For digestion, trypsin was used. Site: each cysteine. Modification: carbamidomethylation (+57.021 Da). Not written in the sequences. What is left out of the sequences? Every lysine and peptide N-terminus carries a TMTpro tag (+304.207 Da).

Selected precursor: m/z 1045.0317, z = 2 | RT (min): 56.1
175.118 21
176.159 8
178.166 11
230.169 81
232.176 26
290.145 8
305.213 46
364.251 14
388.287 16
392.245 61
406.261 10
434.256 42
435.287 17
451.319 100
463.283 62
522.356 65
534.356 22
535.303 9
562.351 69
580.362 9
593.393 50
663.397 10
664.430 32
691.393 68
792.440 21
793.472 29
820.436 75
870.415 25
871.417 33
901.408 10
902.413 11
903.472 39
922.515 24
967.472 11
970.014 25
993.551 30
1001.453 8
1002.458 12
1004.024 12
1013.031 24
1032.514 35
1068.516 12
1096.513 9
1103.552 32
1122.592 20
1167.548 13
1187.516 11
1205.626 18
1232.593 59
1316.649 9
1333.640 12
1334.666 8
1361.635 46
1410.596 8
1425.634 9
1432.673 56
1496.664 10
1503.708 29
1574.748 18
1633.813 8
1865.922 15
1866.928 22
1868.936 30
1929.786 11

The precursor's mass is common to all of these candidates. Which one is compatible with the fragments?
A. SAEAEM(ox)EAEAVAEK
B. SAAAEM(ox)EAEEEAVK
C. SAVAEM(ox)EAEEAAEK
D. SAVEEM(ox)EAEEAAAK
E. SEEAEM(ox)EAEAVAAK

Candidate D: SAVEEM(ox)EAEEAAAK.

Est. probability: 99%
Marked peaks:
y1+	451.319
y2+	522.356
y3+	593.393
y4+	664.430
y5+	793.472
y6+	922.515
y7+	993.551
y8+	1122.592
b1+	392.245
b2+	463.283
b3+	562.351
b4+	691.393
b5+	820.436
b6+	967.472
b7+	1096.513
b8+	1167.548
b10+	1425.634
b11+	1496.664
y9-CH4SO+	1205.626
y10-CH4SO+	1334.666
y13-CH4SO+	1633.813
b6-CH4SO+	903.472
b7-CH4SO+	1032.514
b8-CH4SO+	1103.552
b9-CH4SO+	1232.593
b10-CH4SO+	1361.635
b11-CH4SO+	1432.673
b12-CH4SO+	1503.708
b13-CH4SO+	1574.748
a1+	364.251
a2+	435.287
a3+	534.356
a4+	663.397
a5+	792.440
a7+	1068.516
parent-CH4SO++	1013.031
tag ion	305.213